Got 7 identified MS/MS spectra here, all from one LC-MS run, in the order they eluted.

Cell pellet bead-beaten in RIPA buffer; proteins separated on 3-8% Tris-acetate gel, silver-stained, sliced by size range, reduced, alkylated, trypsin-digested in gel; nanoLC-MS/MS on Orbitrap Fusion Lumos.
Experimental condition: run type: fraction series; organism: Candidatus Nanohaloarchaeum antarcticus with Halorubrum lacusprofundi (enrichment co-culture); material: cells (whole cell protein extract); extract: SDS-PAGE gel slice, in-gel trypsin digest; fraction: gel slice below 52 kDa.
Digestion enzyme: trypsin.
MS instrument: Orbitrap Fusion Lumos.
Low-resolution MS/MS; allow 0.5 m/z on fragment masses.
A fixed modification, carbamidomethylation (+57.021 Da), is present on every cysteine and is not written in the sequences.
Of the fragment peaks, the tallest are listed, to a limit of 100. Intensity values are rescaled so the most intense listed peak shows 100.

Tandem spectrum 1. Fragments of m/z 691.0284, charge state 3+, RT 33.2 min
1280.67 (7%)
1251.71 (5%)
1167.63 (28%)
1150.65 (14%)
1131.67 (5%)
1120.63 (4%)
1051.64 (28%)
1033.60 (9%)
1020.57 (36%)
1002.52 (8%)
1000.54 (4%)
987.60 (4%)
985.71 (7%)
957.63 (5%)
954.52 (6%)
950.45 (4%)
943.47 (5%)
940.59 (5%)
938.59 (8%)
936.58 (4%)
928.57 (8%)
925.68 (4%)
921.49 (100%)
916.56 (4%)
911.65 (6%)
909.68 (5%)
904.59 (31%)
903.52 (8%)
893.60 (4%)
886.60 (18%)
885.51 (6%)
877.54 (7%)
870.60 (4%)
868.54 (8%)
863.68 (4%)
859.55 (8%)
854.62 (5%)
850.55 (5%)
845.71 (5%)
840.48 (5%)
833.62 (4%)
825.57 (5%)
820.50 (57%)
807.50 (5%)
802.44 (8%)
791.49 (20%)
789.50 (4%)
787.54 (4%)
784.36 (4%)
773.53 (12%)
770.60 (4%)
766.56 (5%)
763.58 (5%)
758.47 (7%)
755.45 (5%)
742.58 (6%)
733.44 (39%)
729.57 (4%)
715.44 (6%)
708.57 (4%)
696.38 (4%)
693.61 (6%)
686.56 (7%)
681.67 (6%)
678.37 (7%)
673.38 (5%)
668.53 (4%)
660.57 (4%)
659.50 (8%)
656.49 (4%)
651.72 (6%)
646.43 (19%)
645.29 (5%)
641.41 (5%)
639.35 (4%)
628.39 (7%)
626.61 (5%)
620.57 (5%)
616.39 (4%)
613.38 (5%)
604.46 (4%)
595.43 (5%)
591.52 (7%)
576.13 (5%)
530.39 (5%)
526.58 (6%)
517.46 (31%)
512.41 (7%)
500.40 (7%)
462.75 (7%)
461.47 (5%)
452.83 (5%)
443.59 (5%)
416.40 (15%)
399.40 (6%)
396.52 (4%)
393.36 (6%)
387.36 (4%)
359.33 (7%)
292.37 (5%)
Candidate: YKTPTSILFVTSSETGPSR
ID confidence: 99%
Runners-up: n/a
Share of listed intensity explained: 57%
Order taken from the database: Y1-T3, P4-S6, P17-R19
Peak labels: 359.33 [y3], 393.36 [b3], 416.40 [y4], 517.46 [y5], 628.39 [y6-H2O], 646.43 [y6], 678.37 [b6], 715.44 [y7-H2O], 733.44 [y7], 773.53 [b7-H2O], 791.49 [b7 or y15++], 802.44 [y8-H2O], 820.50 [y8], 886.60 [b8-H2O], 903.52 [y9-H2O], 904.59 [b8], 921.49 [y9], 1020.57 [y10], 1033.60 [b9-H2O], 1051.64 [b9], 1150.65 [b10 or y11-NH3], 1167.63 [y11], 1251.71 [b11], 1280.67 [y12]

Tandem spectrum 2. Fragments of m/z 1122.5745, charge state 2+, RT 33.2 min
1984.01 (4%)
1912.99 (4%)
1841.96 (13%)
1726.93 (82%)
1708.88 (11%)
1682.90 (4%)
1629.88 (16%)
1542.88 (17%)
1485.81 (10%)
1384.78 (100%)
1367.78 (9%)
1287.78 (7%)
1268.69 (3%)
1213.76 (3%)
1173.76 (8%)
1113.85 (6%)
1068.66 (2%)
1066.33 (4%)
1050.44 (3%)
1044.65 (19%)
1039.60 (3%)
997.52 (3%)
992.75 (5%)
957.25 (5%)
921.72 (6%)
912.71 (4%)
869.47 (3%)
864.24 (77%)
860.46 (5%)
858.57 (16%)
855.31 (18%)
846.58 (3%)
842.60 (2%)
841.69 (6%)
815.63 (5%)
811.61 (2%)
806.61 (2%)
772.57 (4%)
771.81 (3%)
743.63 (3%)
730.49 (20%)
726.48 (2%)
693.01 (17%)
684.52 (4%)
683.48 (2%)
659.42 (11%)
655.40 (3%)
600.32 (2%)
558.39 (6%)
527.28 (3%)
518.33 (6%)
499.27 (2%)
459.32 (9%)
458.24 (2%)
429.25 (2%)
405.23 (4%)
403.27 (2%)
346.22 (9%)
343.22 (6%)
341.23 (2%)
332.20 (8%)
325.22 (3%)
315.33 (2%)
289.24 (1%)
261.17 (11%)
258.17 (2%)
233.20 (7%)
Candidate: LFAADPSGTPNEWKATVIGGGR
ID confidence: 99%
Runners-up: n/a
Share of listed intensity explained: 83%
Order taken from the database: G20-R22
Peak labels: 233.20 [a2], 261.17 [b2], 289.24 [y3], 332.20 [b3], 346.22 [y4], 403.27 [b4], 459.32 [y5], 518.33 [b5], 558.39 [y6], 659.42 [y7], 693.01 [y13++], 730.49 [y8], 743.63 [y14++], 806.61 [y16-H2O++], 815.63 [y16++], 858.57 [y9], 860.46 [b9], 864.24 [y17++], 921.72 [y18++], 957.25 [y19++], 992.75 [y20++], 1044.65 [y10], 1066.33 [y21++], 1113.85 [parent-H2O++], 1173.76 [y11], 1287.78 [y12], 1367.78 [y13-NH3], 1384.78 [y13], 1485.81 [y14], 1542.88 [y15], 1629.88 [y16], 1708.88 [y17-H2O], 1726.93 [y17], 1841.96 [y18], 1912.99 [y19], 1984.01 [y20]

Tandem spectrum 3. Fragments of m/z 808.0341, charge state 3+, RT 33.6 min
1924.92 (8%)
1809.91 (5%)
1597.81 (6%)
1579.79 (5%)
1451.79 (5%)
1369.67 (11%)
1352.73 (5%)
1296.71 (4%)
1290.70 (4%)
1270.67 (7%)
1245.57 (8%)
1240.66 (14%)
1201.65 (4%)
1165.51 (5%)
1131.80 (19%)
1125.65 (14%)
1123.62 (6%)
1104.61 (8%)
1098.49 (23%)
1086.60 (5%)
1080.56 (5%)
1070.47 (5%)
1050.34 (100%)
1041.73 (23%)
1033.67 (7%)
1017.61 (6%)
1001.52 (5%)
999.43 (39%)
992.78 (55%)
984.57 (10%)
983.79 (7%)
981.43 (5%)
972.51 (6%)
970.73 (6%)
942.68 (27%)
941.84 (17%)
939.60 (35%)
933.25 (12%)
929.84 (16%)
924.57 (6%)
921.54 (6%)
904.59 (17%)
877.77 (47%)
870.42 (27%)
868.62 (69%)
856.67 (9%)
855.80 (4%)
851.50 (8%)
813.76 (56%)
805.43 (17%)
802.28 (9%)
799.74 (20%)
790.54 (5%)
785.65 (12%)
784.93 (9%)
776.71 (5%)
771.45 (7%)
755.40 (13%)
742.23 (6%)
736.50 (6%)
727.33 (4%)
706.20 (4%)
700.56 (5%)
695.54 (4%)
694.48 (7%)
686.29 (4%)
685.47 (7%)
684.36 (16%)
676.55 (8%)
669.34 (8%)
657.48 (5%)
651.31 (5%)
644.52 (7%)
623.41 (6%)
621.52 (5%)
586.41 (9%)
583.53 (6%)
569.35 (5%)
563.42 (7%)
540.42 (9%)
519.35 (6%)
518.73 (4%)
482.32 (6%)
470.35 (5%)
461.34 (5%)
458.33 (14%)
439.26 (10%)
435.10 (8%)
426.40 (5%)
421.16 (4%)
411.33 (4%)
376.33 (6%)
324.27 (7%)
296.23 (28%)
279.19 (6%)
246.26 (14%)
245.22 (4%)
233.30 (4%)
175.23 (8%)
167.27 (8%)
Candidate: CYDTEQGPAIFRWEEHLDR
ID confidence: 99%
Runners-up: n/a
Share of listed intensity explained: 39%
Order taken from the database: T4-Q6, A9-I10, F11-R12, W13-E15, H16-D18
Peak labels: 175.23 [y1], 296.23 [a2], 324.27 [b2], 421.16 [b3-H2O], 439.26 [b3], 540.42 [y4], 644.52 [y9++], 736.50 [y11++], 784.93 [y12++], 802.28 [parent-H2O+++], 813.76 [y13++], 868.62 [b14-H2O++ or y14-H2O++], 877.77 [y14++ or b14++], 941.84 [b15++ or y15++], 984.57 [y7], 992.78 [y16++], 1050.34 [y17++], 1131.80 [y18++]

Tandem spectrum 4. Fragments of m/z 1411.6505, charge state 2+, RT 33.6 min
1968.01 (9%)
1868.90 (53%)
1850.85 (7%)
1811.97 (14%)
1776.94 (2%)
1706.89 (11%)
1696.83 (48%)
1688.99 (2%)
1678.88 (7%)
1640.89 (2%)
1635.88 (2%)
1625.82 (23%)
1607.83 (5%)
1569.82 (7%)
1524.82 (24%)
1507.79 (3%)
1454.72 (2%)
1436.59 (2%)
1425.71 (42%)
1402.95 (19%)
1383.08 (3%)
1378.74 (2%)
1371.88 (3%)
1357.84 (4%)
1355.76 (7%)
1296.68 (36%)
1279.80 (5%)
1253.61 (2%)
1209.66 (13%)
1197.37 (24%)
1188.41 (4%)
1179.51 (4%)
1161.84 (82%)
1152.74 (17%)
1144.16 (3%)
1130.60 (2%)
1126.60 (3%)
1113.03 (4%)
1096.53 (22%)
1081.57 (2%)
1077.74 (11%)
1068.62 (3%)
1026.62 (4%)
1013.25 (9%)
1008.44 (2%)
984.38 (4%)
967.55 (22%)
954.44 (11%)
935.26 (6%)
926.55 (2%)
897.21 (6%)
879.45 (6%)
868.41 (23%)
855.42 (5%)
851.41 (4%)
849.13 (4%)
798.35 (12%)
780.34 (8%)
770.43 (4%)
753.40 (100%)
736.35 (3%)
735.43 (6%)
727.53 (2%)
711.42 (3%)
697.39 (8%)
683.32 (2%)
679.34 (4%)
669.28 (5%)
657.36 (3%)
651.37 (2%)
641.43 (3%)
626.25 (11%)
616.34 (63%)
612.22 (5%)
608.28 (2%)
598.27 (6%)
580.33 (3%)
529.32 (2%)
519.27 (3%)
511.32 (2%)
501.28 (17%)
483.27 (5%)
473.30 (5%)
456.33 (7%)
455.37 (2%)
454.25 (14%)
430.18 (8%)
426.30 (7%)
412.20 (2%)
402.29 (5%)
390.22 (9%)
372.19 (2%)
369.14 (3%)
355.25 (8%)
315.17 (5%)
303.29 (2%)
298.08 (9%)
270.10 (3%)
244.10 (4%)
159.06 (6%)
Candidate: GGEWAPAEGVGDATVESLEVDHPESGAR
ID confidence: 99%
Runners-up: n/a
Share of listed intensity explained: 80%
Order taken from the database: G1-E3, G26-R28
Peak labels: 159.06 [W immonium], 244.10 [b3], 303.29 [y3], 372.19 [y4-H2O], 390.22 [y4], 402.29 [a4], 412.20 [b4-H2O], 430.18 [b4], 473.30 [a5], 483.27 [b5-H2O], 501.28 [b5], 519.27 [y5], 580.33 [b6-H2O], 598.27 [b6], 616.34 [y6], 641.43 [a7], 651.37 [b7-H2O], 669.28 [b7], 735.43 [y7-H2O], 753.40 [y7], 770.43 [a8], 780.34 [b8-H2O], 798.35 [b8], 849.13 [y16++], 851.41 [y8-NH3], 855.42 [b9], 868.41 [y8], 954.44 [b10], 967.55 [y9], 1013.25 [y20++], 1077.74 [y21++], 1096.53 [y10], 1113.03 [y22++], 1126.60 [b12], 1152.74 [b23++ or y23-H2O++], 1161.84 [y23++], 1179.51 [b13-H2O], 1197.37 [y24++ or b13], 1209.66 [y11], 1296.68 [y12], 1402.95 [parent-H2O++], 1425.71 [y13], 1507.79 [y14-NH3], 1524.82 [y14], 1607.83 [y15-H2O], 1625.82 [y15], 1678.88 [y16-H2O], 1696.83 [y16], 1811.97 [y17], 1850.85 [y18-H2O], 1868.90 [y18], 1968.01 [y19]

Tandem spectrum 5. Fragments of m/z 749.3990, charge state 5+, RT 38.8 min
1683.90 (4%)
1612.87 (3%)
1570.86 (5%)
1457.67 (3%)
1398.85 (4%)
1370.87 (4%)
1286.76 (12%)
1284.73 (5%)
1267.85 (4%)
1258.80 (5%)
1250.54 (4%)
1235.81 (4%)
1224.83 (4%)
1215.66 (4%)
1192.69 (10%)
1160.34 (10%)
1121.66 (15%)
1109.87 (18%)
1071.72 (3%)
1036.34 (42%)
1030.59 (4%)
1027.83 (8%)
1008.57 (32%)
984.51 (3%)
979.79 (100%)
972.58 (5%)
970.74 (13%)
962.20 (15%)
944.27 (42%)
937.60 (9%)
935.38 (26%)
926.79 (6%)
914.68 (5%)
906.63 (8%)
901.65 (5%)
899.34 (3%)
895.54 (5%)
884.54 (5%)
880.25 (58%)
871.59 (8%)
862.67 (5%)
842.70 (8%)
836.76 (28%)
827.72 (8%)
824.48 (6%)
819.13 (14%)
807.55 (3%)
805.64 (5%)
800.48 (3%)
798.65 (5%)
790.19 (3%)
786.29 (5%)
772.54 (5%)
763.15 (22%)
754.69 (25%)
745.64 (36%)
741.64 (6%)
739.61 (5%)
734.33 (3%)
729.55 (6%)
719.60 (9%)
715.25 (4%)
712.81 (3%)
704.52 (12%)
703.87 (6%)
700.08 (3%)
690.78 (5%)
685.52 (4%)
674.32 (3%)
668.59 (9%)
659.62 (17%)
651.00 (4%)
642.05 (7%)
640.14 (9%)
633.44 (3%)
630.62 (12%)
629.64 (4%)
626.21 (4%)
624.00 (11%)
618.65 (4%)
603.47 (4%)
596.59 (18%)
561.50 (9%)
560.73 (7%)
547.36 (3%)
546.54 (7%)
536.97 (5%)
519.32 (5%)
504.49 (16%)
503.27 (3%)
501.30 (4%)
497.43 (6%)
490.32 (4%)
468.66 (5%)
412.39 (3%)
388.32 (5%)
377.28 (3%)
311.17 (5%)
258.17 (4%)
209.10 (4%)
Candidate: QPPVNPHALALASGATFIAQSFSSDALRHQEIIQK
ID confidence: 99%
Runners-up: n/a
Share of listed intensity explained: 55%
Order taken from the database: Q1-P6, H7-A12, S13-A15, S21-F22, S24-D25, A26-R28, H29-Q30, I33-K35
Peak labels: 209.10 [b2-NH3], 258.17 [y2-NH3], 388.32 [y3], 501.30 [y4], 504.49 [b10-H2O++], 519.32 [b5-NH3], 630.62 [y5], 633.44 [b6], 668.59 [b14-H2O++], 719.60 [y12++], 745.64 [parent-H2O^5], 763.15 [y13++], 824.48 [b8-NH3], 836.76 [b17++ or y14++], 880.25 [y15++], 895.54 [y7], 937.60 [b9-NH3], 944.27 [y16++], 970.74 [y17-H2O++], 979.79 [y17++], 1008.57 [b10-NH3], 1027.83 [b21-H2O++ or y18-NH3++], 1036.34 [y18++], 1109.87 [y19++], 1121.66 [b11-NH3], 1160.34 [y20++], 1192.69 [b12-NH3], 1235.81 [y10], 1267.85 [y23++]

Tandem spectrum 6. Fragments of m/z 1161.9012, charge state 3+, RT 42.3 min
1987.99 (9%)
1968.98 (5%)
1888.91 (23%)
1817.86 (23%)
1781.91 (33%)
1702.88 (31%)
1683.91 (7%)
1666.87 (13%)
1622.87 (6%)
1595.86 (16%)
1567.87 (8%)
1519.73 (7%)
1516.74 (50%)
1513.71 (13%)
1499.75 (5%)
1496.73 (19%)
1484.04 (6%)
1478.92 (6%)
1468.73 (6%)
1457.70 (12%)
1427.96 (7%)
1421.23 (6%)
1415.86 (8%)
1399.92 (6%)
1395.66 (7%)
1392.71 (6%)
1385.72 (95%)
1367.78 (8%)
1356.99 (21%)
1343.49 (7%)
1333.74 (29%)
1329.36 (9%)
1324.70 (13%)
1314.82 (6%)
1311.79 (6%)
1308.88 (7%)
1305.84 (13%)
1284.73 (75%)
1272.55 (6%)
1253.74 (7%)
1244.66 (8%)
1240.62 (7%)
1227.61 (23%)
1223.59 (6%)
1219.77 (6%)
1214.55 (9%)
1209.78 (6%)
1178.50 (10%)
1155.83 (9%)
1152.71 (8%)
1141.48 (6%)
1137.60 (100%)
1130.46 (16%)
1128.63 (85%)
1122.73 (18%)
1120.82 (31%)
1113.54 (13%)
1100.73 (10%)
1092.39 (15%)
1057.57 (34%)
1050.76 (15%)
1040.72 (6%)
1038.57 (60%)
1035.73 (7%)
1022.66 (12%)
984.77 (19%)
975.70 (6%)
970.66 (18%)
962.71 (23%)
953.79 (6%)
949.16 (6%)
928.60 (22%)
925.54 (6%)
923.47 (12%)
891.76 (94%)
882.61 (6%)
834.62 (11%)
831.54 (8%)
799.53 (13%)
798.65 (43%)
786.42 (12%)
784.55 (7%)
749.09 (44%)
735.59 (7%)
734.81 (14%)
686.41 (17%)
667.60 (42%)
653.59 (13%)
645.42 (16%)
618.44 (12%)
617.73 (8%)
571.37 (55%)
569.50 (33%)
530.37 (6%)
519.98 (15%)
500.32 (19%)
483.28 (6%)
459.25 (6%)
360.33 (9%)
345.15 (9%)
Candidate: DSAAIATRHDVPVYVADWMTGVAEEIDAPVER
ID confidence: 99%
Runners-up: n/a
Share of listed intensity explained: 70%
Order taken from the database: D1-A4, A6-T7, E25-I26, P29-R32
Peak labels: 345.15 [b4], 483.28 [y4-NH3], 500.32 [y4], 519.98 [b10++], 569.50 [b11++], 571.37 [y5], 617.73 [b12++], 667.60 [b13++], 686.41 [y6], 749.09 [b14++], 786.42 [b8], 798.65 [b15++], 882.61 [b17-H2O++], 891.76 [b17++], 923.47 [b9], 928.60 [y8], 975.70 [b18-H2O++], 984.77 [b18++], 1038.57 [b10], 1057.57 [y9], 1100.73 [b20++], 1128.63 [y10], 1137.60 [b11], 1178.50 [b22++], 1214.55 [b23++ or y22-H2O++], 1223.59 [y22++], 1227.61 [y11], 1284.73 [y12], 1333.74 [b13], 1367.78 [y13-H2O], 1385.72 [y13], 1399.92 [b26++], 1427.96 [y25++], 1496.73 [b14], 1499.75 [y14-NH3], 1513.71 [y27++], 1516.74 [y14], 1567.87 [a15], 1595.86 [b15], 1666.87 [b16], 1702.88 [y15], 1781.91 [b17], 1817.86 [y16], 1888.91 [y17], 1987.99 [y18]

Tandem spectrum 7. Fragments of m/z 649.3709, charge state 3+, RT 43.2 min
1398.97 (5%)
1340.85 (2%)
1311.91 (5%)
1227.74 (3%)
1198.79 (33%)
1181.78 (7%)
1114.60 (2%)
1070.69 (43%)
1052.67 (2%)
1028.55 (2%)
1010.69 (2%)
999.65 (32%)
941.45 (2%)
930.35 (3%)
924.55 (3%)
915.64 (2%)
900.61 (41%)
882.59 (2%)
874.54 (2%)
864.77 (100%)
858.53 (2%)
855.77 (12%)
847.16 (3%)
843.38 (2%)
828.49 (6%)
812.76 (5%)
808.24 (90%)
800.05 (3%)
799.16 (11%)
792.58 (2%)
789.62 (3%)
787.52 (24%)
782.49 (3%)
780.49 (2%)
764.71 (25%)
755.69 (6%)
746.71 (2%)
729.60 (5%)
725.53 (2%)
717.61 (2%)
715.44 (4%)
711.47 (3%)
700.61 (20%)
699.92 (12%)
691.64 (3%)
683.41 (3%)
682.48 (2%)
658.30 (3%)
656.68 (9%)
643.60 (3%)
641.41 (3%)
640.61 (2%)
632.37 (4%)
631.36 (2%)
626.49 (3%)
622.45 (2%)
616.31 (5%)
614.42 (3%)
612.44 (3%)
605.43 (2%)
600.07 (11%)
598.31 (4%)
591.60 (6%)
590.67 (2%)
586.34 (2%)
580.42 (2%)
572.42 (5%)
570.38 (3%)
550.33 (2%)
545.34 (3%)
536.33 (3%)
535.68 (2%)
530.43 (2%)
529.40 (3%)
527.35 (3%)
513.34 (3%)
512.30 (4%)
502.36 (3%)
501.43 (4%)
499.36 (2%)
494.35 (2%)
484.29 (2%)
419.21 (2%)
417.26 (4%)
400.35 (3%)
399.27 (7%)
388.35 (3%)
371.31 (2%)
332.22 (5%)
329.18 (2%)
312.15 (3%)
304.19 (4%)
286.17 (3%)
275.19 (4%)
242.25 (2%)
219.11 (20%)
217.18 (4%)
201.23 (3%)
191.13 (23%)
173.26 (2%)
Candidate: SMLSESLQAVISQALLKK
ID confidence: 99%
Runners-up: n/a
Share of listed intensity explained: 73%
Order taken from the database: S1-M2
Peak labels: 191.13 [a2], 219.11 [b2], 275.19 [y2], 304.19 [a3], 332.22 [b3], 388.35 [y3], 419.21 [b4], 501.43 [y4], 572.42 [y5], 580.42 [b11++], 600.07 [y11++], 656.68 [y12++], 699.92 [y13++], 700.61 [y6], 764.71 [y14++], 787.52 [y7], 799.16 [y15-H2O++], 808.24 [y15++], 855.77 [y16-H2O++], 864.77 [y16++], 882.59 [y8-H2O], 900.61 [y8], 999.65 [y9], 1028.55 [b10-H2O], 1052.67 [y10-H2O], 1070.69 [y10], 1181.78 [y11-NH3], 1198.79 [y11], 1311.91 [y12], 1398.97 [y13]